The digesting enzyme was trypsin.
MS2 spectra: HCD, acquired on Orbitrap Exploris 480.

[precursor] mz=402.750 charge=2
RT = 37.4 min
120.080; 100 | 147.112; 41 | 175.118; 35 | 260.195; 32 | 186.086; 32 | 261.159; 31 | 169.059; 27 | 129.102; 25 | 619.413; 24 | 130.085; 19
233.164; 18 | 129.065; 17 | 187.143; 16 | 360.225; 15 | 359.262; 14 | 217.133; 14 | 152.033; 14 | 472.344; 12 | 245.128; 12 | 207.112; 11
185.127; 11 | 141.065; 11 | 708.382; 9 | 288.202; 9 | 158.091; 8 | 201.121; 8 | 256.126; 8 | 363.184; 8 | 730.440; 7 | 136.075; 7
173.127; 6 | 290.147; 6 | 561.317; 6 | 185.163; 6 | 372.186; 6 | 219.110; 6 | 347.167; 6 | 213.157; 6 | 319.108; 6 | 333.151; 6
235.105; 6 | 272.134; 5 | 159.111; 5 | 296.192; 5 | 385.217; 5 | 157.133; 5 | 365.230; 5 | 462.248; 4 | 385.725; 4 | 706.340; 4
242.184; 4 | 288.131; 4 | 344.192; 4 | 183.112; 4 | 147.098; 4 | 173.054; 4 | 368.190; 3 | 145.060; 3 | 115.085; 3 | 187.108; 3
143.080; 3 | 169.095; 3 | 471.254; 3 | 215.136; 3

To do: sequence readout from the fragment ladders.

The precursor has m/z 402.750 and charge 2+, which gives a neutral mass of 803.485 Da.

y-ion ladder, read starting at the C-terminus, from H2O plus a proton (19.018):
y1 147.112: +128.094 = K
y2 260.195: +113.083 = L/I
y3 359.262: +99.067 = V
y4 472.344: +113.082 = L/I
y5 619.413: +147.069 = F
Final y -> MH+: 185.08 = maybe A + N, or G + Q; order not shown

b series, read from the N-terminus, starting from a proton (1.007):
b2 186.086: +185.079 = maybe A + N, or G + Q; order not shown
b3 333.151: +147.065 = F

Sequence with mass gaps: [185.079]FLVLK. Leu and Ile weigh the same, so both are written L.

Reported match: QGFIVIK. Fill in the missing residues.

QG weighs 185.080, for the gap of 185.079.
The peptide's calculated mass is 803.491 Da.

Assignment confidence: strong, 95%
Identified fragments:
ion	m/z
imm(F)	120.080
y1-18	129.102
y1-17	130.085
y1	147.112
a2	158.091
b2-17	169.059
internal-IV-28	185.163
b2	186.086
internal-IV	213.157
internal-FI-28	233.164
y2-18	242.184
y2	260.195
internal-FI	261.159
b3	333.151
y3	359.262
internal-FIV	360.225
y4	472.344
y5	619.413